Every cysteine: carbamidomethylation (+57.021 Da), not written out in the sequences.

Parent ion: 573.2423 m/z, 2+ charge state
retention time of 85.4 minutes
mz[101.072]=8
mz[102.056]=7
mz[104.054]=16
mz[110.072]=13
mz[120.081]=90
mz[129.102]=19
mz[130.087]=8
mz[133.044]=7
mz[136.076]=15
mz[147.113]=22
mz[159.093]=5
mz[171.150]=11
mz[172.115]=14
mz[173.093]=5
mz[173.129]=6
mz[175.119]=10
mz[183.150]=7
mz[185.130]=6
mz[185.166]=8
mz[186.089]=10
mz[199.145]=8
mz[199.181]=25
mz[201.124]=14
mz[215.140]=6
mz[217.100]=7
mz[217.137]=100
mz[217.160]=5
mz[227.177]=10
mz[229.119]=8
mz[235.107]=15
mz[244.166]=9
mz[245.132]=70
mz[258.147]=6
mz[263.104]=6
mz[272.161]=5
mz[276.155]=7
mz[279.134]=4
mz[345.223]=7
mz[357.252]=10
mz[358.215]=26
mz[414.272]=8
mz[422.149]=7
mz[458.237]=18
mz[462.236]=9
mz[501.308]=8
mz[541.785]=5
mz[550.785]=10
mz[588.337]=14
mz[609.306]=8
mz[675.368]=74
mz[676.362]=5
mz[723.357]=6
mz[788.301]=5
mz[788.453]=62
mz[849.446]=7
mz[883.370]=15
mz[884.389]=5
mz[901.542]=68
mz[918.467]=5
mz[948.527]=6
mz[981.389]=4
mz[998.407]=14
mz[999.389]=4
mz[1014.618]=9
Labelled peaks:
| m/z | ion |
|---|---|
| 147.11 | y1 +K |
| 276.16 | y2 +E |
| 462.24 | y3 +W |
| 609.31 | y4 +F |
| 998.41 | y7 +DCN |
| 263.10 | b2 +FD |
| 129.10 | y1-18 |
| 130.09 | y1-17 |
| 258.15 | y2-18 |
| 981.39 | y7-17 |
| 235.11 | a2 |
| 422.15 | int CNF |
| 102.06 | imm. E |
| 120.08 | imm. F |
| 133.04 | imm. C(cam) |
| 159.09 | imm. W |
ID: FDCNFWEK (almost certain)
Modifications: only the fixed ones
Mass error: +4.6 ppm
Bond coverage: 6 of 7
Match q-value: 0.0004
Residues the ladder does not order: C3-N4

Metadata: Proteins were digested with trypsin. Peptides were fragmented with HCD.